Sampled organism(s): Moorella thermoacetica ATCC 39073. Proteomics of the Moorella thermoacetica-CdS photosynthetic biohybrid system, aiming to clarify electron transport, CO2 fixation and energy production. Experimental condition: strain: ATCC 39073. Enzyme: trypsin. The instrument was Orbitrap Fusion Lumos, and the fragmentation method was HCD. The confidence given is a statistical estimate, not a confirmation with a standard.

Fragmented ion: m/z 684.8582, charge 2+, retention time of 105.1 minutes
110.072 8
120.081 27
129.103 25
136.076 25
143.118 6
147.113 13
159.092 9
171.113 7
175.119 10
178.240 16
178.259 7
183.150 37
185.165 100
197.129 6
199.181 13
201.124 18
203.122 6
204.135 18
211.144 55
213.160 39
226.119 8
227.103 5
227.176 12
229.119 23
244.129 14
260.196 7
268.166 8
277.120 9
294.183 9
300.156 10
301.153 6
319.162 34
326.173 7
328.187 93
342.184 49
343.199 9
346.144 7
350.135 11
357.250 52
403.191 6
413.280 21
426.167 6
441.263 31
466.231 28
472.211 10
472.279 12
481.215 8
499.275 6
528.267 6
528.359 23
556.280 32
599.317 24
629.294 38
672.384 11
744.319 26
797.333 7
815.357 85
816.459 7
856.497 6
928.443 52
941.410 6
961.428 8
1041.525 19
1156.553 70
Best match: VIDLIADYFN[Deamidated]GK
Estimated probability: 0.99
Modifications: deamidation on N10
Formula: C64H97N13O20
Precursor mass error: +3.3 ppm
Share of listed intensity explained: 58%
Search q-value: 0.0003
Order taken from the database: V1-I2
Fragment ions: imm. F = 120.081, y1-H2O = 129.103, imm. Y = 136.076, y1 = 147.113, a2 = 185.165, internal-LI-CO = 199.181, internal-ID-CO = 201.124, y2 = 204.135, b2 = 213.160, internal-LI = 227.176, internal-ID = 229.119, internal-IAD = 300.156, y3-H2O = 301.153, y3 = 319.162, b3 = 328.187, internal-ADY = 350.135, internal-DYF = 426.167, y4 = 466.231, y5 = 629.294, y6 = 744.319, y7 = 815.357, y8 = 928.443, y9 = 1041.525, y10 = 1156.553